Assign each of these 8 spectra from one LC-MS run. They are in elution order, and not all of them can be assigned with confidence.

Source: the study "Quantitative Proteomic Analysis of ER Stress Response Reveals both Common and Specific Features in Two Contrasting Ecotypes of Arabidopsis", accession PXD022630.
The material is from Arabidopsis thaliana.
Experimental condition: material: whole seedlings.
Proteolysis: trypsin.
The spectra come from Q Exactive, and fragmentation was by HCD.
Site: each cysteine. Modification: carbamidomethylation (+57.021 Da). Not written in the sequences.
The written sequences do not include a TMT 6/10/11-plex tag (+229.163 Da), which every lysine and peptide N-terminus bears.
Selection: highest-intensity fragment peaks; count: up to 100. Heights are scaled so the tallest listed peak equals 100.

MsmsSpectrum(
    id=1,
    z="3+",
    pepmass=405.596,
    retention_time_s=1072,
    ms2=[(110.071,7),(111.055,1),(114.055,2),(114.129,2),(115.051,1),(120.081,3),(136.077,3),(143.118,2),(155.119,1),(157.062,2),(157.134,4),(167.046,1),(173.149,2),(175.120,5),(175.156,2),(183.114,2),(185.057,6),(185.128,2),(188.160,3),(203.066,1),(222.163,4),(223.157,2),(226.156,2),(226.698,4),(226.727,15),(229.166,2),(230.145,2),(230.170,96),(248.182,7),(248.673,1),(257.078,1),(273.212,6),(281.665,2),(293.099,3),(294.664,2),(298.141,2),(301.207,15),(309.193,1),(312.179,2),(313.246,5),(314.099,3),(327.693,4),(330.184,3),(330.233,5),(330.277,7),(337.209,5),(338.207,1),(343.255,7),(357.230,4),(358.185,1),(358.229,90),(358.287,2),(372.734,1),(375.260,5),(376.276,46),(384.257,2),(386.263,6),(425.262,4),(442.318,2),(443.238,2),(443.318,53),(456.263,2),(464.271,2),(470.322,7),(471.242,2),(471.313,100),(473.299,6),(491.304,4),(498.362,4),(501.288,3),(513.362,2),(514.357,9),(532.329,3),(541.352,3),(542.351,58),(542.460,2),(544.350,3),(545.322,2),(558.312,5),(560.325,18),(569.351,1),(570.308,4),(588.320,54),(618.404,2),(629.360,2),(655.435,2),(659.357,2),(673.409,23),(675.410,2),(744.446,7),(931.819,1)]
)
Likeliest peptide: AGIALS[Dehydrated]DK (tentative, 50%); alternatively AGIALSD[Dehydrated]K (tentative, 40%)
These differ only in where the modification sits.
Assigned peaks under the best match: 155.119 internal-LS[Dehydrated]-CO, 157.062 internal-S[Dehydrated]D-CO, 157.134 internal-IA-CO, 167.046 internal-S[Dehydrated]D-H2O, 183.114 internal-LS[Dehydrated], 185.057 internal-S[Dehydrated]D, 185.128 internal-IA, 230.170 tag ion, 273.212 a_1, 298.141 internal-LS[Dehydrated]D, 301.207 b_1, 330.233 a_2, 337.209 y_4++, 358.229 b_2, 376.276 y_1, 443.318 a_3, 471.313 b_3, 473.299 y_2-H2O, 491.304 y_2, 514.357 a_4, 542.351 b_4, 560.325 y_3, 655.435 b_5, 673.409 y_4, 744.446 y_5

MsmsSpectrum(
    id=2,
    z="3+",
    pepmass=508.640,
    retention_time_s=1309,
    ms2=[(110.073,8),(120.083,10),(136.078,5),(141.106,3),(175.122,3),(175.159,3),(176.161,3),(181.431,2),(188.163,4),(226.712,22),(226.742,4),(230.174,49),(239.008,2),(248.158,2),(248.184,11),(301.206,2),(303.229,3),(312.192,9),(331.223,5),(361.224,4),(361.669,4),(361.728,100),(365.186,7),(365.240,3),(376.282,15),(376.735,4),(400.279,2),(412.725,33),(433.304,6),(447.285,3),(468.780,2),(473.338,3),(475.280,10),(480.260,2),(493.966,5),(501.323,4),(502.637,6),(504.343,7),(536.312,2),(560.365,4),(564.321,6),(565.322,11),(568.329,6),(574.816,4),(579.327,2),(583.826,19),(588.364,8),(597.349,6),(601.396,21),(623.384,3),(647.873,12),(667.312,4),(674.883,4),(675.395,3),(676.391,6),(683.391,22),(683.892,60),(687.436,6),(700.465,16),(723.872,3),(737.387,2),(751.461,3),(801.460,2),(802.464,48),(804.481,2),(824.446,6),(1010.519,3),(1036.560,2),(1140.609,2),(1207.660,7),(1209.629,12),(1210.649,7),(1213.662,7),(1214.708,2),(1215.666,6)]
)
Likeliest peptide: TGSIVDVPAGK with a sodium ion in place of a proton (+21.982 Da); the site is not settled (fairly confident, 90%)
Assigned peaks: 230.174 tag ion, 301.206 y_4++, 303.229 a_1, 331.223 b_1, 376.282 y_1, 433.304 y_2, 447.285 a_3, 468.780 y_7++, 475.280 b_3, 502.637 precursor-H2O+++, 504.343 y_3, 560.365 a_4, 588.364 b_4, 597.349 y_10++, 601.396 y_4, 687.436 b_5, 700.465 y_5, 824.446 b_6

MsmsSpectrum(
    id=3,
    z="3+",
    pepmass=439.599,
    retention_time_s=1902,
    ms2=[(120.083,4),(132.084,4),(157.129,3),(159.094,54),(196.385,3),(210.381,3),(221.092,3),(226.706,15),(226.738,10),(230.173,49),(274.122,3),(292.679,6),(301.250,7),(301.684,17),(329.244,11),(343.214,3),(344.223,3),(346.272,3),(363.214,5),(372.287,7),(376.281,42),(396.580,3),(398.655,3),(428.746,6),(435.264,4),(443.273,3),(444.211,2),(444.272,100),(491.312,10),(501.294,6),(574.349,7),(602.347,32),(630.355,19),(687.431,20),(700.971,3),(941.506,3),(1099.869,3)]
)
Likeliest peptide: VDWLT[Dehydrated]DK (fairly confident, 85%)
Calculated monoisotopic mass: 1315.7542 Da; Intensity explained: 69%; Bond coverage: 6 of 6; Order not fixed by the main ion series: none
Assigned peaks: 159.094 imm W, 230.173 tag ion, 301.250 a_1, 329.244 b_1, 344.223 y_4++, 376.281 y_1, 428.746 y_5-NH3++, 444.272 b_2, 491.312 y_2, 574.349 y_3, 630.355 b_3, 687.431 y_4, 941.506 b_6

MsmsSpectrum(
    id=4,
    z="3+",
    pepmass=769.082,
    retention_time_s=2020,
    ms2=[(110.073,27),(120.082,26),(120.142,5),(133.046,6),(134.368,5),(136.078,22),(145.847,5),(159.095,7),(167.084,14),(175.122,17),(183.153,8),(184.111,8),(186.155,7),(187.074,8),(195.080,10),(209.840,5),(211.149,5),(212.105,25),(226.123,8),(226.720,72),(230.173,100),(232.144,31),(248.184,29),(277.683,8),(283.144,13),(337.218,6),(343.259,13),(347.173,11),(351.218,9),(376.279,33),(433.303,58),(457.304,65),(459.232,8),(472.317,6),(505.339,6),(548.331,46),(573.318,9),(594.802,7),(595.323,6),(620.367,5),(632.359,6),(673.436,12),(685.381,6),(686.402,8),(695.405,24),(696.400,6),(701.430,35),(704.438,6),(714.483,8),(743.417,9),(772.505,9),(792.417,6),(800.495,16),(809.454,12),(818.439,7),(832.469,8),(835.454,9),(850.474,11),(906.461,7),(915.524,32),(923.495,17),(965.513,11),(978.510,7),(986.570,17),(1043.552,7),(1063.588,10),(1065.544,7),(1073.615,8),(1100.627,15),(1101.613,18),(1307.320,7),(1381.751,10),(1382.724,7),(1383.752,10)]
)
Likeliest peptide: INPFVDANPNANNFN[Deamidated]GK (confident, 99%)
Calculated monoisotopic mass: 2304.1904 Da; Intensity explained: 52%; Bond coverage: 13 of 16; Order not fixed by the main ion series: P3-F4, P9-A11
Assigned peaks: 120.082 imm F, 230.173 tag ion, 283.144 internal-ANP, 343.259 b_1, 376.279 y_1, 433.303 y_2, 457.304 b_2, 459.232 internal-PFVD, 548.331 y_3, 594.802 y_9-NH3++, 673.436 a_4, 695.405 y_4, 696.400 y_4 iso1, 701.430 b_4, 772.505 a_5, 792.417 y_5-NH3, 800.495 b_5, 809.454 y_5, 906.461 y_6-NH3, 915.524 b_6, 923.495 y_6, 986.570 b_7, 1100.627 b_8, 1101.613 b_8 iso1, 1382.724 b_11

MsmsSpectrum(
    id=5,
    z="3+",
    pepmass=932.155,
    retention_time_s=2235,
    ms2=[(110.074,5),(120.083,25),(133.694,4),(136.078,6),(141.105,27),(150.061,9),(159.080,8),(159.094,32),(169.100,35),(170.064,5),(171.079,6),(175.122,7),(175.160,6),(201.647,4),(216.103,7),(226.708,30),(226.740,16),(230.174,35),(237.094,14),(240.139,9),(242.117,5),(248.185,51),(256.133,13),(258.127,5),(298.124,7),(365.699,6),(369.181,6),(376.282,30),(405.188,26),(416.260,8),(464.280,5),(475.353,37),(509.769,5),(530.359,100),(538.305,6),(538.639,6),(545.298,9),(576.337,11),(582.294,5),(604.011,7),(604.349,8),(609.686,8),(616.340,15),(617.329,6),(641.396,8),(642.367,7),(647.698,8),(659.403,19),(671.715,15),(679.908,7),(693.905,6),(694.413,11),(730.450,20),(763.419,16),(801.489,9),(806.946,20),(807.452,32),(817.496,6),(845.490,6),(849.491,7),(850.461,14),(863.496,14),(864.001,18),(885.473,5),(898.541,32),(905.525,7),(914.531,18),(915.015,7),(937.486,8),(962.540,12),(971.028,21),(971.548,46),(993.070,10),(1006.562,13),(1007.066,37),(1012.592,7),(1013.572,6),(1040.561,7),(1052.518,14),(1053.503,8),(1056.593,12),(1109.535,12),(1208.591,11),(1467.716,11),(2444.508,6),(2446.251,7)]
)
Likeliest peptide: WEAFSSN[Deamidated]GVTSAWQNPAAEPGK picked at isotope +1 (tentative, 60%); alternatively WEAFSSDGVTSAWQNPAAEPGK picked at isotope +1 (doubtful, 30%)
Assigned peaks under the best match: 120.083 imm F, 159.094 imm W, 230.174 tag ion, 240.139 internal-PAA, 369.181 internal-PAAE, 376.282 y_1, 416.260 b_1, 530.359 y_3, 545.298 b_2, 616.340 b_3, 641.396 y_4-H2O, 642.367 y_4-NH3, 659.403 y_4, 730.450 y_5, 763.419 b_4, 801.489 y_6, 850.461 b_5, 898.541 y_7, 937.486 b_6, 1012.592 y_8, 1052.518 b_7, 1109.535 b_8, 1208.591 b_9, 1467.716 b_12

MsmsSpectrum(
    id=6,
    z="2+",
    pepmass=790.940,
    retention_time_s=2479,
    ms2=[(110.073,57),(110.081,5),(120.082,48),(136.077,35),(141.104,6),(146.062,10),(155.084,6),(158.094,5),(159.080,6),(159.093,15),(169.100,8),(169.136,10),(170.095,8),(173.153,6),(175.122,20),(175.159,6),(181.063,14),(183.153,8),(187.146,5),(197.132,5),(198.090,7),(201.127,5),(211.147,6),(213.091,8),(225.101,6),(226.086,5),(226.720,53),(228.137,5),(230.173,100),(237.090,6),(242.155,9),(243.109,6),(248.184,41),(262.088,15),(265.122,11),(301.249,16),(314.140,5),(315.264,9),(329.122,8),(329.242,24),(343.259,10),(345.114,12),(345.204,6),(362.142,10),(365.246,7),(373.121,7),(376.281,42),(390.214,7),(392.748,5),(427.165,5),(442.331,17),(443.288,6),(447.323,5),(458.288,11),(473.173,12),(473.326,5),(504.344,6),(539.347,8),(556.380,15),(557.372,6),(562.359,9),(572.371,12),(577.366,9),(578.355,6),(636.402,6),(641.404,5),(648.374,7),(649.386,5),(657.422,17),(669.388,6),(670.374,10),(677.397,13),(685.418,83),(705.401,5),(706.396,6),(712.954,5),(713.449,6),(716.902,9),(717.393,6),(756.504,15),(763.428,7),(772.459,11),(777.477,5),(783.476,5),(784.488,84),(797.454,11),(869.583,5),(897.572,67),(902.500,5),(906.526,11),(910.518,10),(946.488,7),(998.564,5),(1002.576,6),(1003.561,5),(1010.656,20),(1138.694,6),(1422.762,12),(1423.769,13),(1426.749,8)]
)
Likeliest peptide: VLNEVLLQNM[Oxidation]Y (confident, 99%)
Calculated monoisotopic mass: 1579.8483 Da; Intensity explained: 37%; Bond coverage: 8 of 10; Order not fixed by the main ion series: Q8-N9, M10-Y11
Assigned peaks: 136.077 imm Y, 230.173 tag ion, 265.122 y_2-CH4SO, 301.249 a_1, 329.122 y_2, 329.242 b_1, 442.331 b_2, 539.347 b_3-NH3, 556.380 b_3, 657.422 a_4, 685.418 b_4, 784.488 b_5, 869.583 a_6, 897.572 b_6, 1010.656 b_7

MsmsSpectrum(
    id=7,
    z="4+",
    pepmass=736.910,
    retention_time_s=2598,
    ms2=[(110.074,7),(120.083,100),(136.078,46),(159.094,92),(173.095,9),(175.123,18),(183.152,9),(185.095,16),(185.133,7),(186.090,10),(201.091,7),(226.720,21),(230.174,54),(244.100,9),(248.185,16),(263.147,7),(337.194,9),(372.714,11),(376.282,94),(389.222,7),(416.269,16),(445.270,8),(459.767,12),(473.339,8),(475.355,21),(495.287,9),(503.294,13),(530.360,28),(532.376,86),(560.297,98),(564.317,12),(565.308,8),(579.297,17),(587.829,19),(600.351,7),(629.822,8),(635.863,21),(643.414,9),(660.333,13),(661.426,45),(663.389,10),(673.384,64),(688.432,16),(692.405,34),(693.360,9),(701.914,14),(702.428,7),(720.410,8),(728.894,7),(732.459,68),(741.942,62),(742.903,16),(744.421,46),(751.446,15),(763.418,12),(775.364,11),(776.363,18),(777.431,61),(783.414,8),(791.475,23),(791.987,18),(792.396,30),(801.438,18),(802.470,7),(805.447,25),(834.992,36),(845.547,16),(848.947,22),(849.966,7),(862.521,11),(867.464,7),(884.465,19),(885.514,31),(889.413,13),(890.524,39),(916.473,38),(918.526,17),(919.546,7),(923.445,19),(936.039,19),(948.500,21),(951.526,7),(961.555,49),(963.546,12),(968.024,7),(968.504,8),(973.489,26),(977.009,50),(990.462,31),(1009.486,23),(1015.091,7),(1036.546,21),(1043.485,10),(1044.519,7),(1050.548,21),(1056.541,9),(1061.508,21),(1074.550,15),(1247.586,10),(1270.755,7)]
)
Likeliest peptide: unidentified

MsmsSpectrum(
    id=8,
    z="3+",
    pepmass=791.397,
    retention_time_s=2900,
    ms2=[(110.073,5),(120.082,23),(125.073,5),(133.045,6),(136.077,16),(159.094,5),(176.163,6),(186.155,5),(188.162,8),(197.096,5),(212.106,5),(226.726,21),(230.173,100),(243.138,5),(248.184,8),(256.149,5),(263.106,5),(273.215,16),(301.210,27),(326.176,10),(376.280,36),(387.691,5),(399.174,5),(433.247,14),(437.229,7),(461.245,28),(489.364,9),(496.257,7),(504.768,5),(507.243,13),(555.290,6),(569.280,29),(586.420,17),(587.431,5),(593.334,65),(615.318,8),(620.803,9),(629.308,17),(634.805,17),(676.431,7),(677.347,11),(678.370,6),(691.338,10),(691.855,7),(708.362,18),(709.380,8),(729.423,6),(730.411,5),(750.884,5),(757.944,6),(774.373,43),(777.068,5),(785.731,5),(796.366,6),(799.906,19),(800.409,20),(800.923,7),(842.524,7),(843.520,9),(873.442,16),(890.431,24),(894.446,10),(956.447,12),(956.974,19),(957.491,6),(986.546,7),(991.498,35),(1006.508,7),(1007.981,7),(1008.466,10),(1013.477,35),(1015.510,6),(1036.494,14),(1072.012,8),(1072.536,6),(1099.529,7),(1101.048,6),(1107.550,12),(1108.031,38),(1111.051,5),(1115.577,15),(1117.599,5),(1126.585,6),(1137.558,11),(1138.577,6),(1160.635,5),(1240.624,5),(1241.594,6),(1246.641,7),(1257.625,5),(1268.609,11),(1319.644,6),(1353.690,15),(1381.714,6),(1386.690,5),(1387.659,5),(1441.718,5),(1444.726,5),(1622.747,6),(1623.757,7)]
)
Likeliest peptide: unassigned